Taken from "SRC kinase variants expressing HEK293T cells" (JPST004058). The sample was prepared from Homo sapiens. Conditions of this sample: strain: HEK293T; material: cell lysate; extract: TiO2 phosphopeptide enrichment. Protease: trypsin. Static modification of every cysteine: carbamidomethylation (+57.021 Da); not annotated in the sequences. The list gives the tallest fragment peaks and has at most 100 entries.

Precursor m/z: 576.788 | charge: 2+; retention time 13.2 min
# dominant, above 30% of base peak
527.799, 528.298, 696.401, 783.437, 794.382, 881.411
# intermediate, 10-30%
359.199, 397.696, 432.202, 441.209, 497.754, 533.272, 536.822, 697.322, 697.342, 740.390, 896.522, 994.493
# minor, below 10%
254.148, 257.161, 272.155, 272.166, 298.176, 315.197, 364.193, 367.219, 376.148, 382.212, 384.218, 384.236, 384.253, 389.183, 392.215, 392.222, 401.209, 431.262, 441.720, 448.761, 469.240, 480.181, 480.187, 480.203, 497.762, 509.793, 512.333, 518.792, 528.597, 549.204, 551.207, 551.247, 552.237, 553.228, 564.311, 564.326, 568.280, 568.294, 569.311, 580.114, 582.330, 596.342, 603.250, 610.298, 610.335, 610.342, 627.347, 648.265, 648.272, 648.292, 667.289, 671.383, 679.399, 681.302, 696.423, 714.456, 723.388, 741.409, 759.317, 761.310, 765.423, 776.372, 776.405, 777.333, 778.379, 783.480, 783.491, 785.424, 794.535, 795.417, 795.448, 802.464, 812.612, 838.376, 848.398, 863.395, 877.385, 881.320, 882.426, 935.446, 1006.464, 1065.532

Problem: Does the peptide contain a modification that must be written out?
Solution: Yes. Mods: phosphorylation on S8.

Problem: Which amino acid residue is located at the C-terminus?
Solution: K = lysine.

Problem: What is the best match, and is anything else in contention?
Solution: SALSPSKS[+79.9663]PAK, 99%

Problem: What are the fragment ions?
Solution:
315.20	y3 +PAK
610.30	y5 +KS[+79.9663]
697.32	y6 +S
794.38	y7 +P
397.70	y7++
881.41	y8 +S
441.21	y8++
994.49	y9 +L
497.75	y9++
1065.53	y10 +A
533.27	y10++
359.20	b4
671.38	b7 +PSK
838.38	b8 +S[+79.9663]
1006.46	b10 +PA
298.18	y3-NH3
384.22	y4-H3PO4
696.40	y7-H3PO4
776.37	y7-H2O
389.18	y7-NH3++
783.44	y8-H3PO4
863.40	y8-H2O
392.22	y8-H3PO4++
432.20	y8-H2O++
896.52	y9-H3PO4
448.76	y9-H3PO4++
254.15	b3-H2O
740.39	b8-H3PO4
527.80	precursor-H3PO4++
568.28	precursor-NH3++
480.19	internal PSKS[+79.9663]
528.30	precursor-H3PO4++ 13C

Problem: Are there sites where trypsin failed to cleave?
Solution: The number of missed sites is 1: after K7.

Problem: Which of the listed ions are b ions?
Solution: b4, b7, b8 and b10.